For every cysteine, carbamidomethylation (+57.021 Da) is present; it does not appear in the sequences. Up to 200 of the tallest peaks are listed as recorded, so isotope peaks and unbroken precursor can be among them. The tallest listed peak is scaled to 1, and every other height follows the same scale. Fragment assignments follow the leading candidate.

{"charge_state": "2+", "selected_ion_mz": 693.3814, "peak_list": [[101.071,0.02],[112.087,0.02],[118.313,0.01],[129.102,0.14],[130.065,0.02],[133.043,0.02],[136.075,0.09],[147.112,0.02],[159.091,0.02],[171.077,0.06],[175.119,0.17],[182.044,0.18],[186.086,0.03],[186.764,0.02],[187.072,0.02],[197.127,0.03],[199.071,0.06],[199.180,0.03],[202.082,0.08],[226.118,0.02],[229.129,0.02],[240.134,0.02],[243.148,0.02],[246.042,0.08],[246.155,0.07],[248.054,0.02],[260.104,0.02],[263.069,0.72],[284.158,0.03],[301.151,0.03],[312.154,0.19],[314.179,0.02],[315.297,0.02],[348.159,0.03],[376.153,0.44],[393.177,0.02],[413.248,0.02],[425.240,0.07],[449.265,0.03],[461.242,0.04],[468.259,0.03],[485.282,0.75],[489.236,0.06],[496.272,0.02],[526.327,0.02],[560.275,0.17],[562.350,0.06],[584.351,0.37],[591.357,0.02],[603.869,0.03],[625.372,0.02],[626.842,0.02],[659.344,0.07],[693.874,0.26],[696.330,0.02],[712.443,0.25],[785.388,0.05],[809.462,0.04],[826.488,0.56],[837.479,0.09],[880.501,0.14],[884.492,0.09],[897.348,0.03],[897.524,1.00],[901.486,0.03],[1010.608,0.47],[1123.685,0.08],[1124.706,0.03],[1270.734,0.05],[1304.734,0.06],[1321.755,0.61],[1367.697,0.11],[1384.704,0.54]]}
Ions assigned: 112.09 imm(R-NH3), 175.12 y1, 186.09 internal-AN, 197.13 internal-VP, 199.07 b2-CH4SO, 229.13 y2-NH3, 240.13 internal-PAA, 246.16 y2, 263.07 b2, 312.15 b3-CH4SO, 314.18 internal-ANK, 348.16 a3, 376.15 b3, 413.25 internal-ANKV, 425.24 b4-CH4SO, 449.27 y9^2, 461.24 a4, 468.26 y5-NH3, 485.28 y5, 489.24 b4, 496.27 b5-CH4SO, 560.28 b5, 562.35 y11^2, 584.35 y6, 712.44 y7, 785.39 b7-NH3, 809.46 y8-NH3, 826.49 y8, 837.48 b8-CH4SO, 880.50 y9-NH3, 897.52 y9, 901.49 b8, 1010.61 y10, 1123.69 y11, 1270.73 y12
Match: DM[+15.9949]LLANKVPAAAR
Assignment confidence: almost certain
PTMs: oxidation on M2; Backbone bonds with an ion: 10 of 12; Neutral mass: 1384.748 Da; Order taken from the database: P9-A11

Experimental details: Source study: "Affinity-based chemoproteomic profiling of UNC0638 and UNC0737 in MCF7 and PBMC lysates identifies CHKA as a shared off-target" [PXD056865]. The sample under study is from Homo sapiens. Affinity-based chemoproteomics was used to find protein targets of the G9a/GLP inhibitor UNC0638 and its inactive control UNC0737. A biotinylated UNC0638 analogue on streptavidin beads enriched binders from MCF7 or PBMC lysates pre-incubated with DMSO, UNC0638 or UNC0737 as competitors. Sample details: strain: peripheral blood mononuclear cells; material: whole cell lysate; extract: affinity pull-down on immobilised UNC0965 (biotinylated UNC0638). The peptides come from proteins digested with trypsin. Instrument for these spectra: Q Exactive. Fragment peaks have been charge-reduced to 1+ wherever their charge could be determined.